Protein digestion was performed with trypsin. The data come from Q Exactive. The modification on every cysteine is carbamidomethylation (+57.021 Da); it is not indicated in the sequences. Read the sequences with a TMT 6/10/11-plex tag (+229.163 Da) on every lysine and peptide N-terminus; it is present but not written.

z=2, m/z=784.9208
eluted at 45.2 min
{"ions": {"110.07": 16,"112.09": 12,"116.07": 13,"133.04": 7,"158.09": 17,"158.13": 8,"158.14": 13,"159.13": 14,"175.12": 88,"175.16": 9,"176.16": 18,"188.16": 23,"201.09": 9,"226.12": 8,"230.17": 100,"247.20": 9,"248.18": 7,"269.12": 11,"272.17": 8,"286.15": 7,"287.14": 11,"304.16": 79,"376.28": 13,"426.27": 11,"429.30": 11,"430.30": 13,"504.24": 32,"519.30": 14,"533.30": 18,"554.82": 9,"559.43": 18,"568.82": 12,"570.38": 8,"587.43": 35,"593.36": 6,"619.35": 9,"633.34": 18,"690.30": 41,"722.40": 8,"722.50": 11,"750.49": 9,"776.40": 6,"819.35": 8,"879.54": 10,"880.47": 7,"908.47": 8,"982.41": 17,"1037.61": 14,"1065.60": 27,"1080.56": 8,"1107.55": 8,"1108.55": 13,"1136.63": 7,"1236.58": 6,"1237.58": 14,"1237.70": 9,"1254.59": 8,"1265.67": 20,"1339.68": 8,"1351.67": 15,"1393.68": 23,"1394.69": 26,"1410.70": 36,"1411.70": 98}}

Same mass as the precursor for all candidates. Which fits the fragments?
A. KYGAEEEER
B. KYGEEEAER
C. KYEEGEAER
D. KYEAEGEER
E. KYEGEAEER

Option E. The b and y ion matches total 10 for A, 11 for B, 13 for C, 12 for D and 15 for E.

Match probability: 99%
Fragment assignments: 112.09 = immonium R-NH3 | 158.09 = y(1)-NH3 | 175.12 = y(1) | 201.09 = EA internal | 230.17 = intact tag | 286.15 = y(2)-H2O | 287.14 = y(2)-NH3 | 304.16 = y(2) | 504.24 = y(4) | 533.30 = b(5)²⁺ | 559.43 = a(1) | 568.82 = b(6)²⁺ | 587.43 = b(1) | 633.34 = b(7)²⁺ | 690.30 = y(6) | 722.50 = a(2) | 750.49 = b(2) | 776.40 = precursor-NH3²⁺ | 819.35 = y(7) | 879.54 = b(3) | 982.41 = y(8) | 1037.61 = a(5) | 1065.60 = b(5) | 1136.63 = b(6) | 1265.67 = b(7)